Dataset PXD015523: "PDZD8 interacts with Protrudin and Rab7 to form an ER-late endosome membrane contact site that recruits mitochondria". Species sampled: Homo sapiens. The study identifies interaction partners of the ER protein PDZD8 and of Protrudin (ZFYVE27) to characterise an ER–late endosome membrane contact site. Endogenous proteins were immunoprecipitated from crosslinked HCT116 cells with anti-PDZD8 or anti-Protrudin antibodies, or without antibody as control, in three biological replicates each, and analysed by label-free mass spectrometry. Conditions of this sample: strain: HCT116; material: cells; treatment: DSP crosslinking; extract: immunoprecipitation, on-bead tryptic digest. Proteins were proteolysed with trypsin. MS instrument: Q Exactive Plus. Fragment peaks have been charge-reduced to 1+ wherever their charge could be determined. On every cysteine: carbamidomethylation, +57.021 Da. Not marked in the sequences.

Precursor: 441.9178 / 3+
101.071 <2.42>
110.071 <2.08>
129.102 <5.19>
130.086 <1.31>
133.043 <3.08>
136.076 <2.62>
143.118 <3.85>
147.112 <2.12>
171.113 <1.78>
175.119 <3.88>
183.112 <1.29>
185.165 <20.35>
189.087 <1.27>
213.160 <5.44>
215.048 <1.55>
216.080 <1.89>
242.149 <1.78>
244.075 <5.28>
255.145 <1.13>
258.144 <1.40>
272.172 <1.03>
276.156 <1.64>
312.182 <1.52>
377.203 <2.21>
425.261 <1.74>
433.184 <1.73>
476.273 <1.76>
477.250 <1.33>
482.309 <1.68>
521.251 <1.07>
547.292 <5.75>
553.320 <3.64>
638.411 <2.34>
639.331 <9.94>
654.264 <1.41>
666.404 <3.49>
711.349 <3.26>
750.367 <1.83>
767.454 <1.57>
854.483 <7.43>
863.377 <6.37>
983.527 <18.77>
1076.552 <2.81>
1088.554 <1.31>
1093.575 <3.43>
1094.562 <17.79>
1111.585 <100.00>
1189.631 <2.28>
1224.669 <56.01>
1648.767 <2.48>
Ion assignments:
mz,ion
175.119,y1 +R
272.172,y2 +P
482.309,y4 +PL
638.411,y5 +R
767.454,y6 +E
854.483,y7 +S
983.527,y8 +E
1111.585,y9 +Q
1224.669,y10 +L
213.160,b2 +VL
255.145,y2-NH3
1093.575,y9-H2O
1094.562,y9-NH3
547.292,y9-H2O++
185.165,a2
242.149,internal-LQ
101.071,immonium Q
Assignment: VLQESERPLPR - near certain
Molecular formula: C57H98N18O18 | Precursor mass error: +0.7 ppm | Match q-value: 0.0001 | Source protein: Sterol regulatory element-binding protein 1 (SREBF1, P36956) | Measured neutral mass: 1322.732 Da | Order not fixed by the main ion series: P8-L9